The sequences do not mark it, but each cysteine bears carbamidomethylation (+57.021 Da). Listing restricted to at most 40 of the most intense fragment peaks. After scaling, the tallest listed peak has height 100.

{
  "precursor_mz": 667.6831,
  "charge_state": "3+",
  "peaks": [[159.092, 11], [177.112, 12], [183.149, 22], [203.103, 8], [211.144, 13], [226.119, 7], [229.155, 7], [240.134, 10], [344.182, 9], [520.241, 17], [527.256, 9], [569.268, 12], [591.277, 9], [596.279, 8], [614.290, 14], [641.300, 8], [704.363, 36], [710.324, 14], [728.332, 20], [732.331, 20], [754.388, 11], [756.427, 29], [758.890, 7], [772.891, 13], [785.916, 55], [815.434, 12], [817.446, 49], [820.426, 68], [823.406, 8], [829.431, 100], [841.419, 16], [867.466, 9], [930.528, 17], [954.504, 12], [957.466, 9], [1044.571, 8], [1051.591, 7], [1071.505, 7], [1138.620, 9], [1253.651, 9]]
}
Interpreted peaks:
mz,ion
344.182,y3 +PID
957.466,y9
1071.505,y10 +N
520.241,b4
591.277,b5 +A
704.363,b6 +L
817.446,b7 +L
930.528,b8 +I
1044.571,b9 +N
785.916,b14^2
829.431,b15^2 +S
527.256,y10-H2O^2
240.134,b2-H2O
820.426,b15-H2O^2
183.149,int PI-CO
211.144,int PI
614.290,int PRASDS
Putative peptide: KEFDALLINPRASDSPID
Probability correct: 0.90
Next best: nothing close
Calculated monoisotopic mass: 2000.0215 Da; Precursor error: +3.0 ppm; Backbone bonds with an ion: 8 of 17; Taxon: Mus musculus; Residues whose order the peaks leave open: K1-D4, P10-D14, P16-D18

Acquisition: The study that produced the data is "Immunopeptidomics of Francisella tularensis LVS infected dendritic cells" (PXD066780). The study identifies MHC class II peptides from Francisella tularensis presented by mouse bone marrow-derived dendritic cells infected with the LVS strain or its dsbA deletion mutant, with lipopolysaccharide-stimulated uninfected cells as controls. It also compares the proteomes of in vitro cultured LVS and LVS dsbA mutant bacteria by label-free quantitation. A protease was not used on the sample before the peptides were measured. Measured on Q Exactive.